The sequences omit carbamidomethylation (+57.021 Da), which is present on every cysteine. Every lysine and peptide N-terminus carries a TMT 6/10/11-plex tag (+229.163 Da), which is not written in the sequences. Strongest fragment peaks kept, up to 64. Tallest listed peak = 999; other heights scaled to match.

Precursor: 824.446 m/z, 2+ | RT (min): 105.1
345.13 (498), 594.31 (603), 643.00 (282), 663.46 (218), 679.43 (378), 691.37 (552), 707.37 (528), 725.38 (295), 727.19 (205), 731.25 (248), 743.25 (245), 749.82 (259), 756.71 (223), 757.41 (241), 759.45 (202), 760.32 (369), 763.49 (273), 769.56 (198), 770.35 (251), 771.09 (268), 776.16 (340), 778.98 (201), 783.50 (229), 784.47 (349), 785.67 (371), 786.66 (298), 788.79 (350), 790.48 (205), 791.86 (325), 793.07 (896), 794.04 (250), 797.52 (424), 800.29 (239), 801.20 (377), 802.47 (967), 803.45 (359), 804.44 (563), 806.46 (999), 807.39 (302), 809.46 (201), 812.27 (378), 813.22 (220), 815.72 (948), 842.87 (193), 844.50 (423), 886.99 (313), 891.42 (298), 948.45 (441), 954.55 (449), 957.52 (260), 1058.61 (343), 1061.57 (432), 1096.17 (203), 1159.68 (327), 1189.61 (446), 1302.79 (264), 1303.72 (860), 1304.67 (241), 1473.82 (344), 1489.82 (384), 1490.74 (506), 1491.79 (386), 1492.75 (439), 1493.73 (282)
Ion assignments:
y7+ 757.41
y8+ +S 844.50
y9+ +L 957.52
y10+ +T 1058.61
y11+ +T 1159.68
y13+ +GS 1303.72
b1+ +D 345.13
b5+ 691.37
b6+ +L 804.44
b7+ +S 891.42
b8+ +G 948.45
b9+ +I 1061.57
b10+ +Q 1189.61
b11+ +L 1302.79
b13+ +GN 1473.82
parent-H2O++ 815.72
y13+ iso1 1304.67
Candidates:
- DGSTTLSGIQLGNR (prob. 0.99)
Modified residues: only the fixed ones
Monoisotopic mass: 1646.8791 Da
Share of listed intensity explained: 31%
Protein's organism: Mus musculus
Neutral mass: 1646.877 Da
Order taken from the database: G2-S3, G12-N13

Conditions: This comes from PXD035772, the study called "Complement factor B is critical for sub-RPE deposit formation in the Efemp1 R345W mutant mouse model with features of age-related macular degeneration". In terms of species, the sample is from Mus musculus. Proteolytic enzyme: trypsin. Instrument used: Orbitrap Fusion Lumos. Fragmentation used: CID. Fragment tolerance: 0.5 m/z.